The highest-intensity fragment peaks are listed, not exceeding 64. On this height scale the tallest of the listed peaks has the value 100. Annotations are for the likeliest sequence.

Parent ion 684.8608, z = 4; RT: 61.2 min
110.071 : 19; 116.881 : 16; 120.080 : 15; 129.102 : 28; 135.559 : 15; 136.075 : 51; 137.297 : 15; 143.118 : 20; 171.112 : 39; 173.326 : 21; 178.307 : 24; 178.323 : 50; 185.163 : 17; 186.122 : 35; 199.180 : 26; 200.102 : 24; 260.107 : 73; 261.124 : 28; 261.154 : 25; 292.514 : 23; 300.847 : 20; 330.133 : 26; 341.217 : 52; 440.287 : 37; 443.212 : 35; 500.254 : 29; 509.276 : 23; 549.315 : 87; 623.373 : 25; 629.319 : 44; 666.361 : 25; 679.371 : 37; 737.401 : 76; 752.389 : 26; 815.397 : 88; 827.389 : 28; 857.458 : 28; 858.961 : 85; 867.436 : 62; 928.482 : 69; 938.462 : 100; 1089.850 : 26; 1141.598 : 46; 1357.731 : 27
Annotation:
110.071  imm(H)
136.075  imm(Y)
549.315  b5
679.371  y13^2+
737.401  y7
857.458  b8
858.961  y16^2+
1357.731  y13
ID: HQVALPPNYPYVPISSHVPPAEPAR
Certainty: about even, 60%
Other candidates: none

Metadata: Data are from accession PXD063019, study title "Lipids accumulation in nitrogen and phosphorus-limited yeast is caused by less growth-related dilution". Species listed for the study: Yarrowia lipolytica and Rhodotorula toruloides. Sample conditions: strain: IFO0880; material: cells; method: label-free data-dependent acquisition, Orbitrap Fusion Lumos. Protein cleavage by trypsin. Fragmentation: HCD.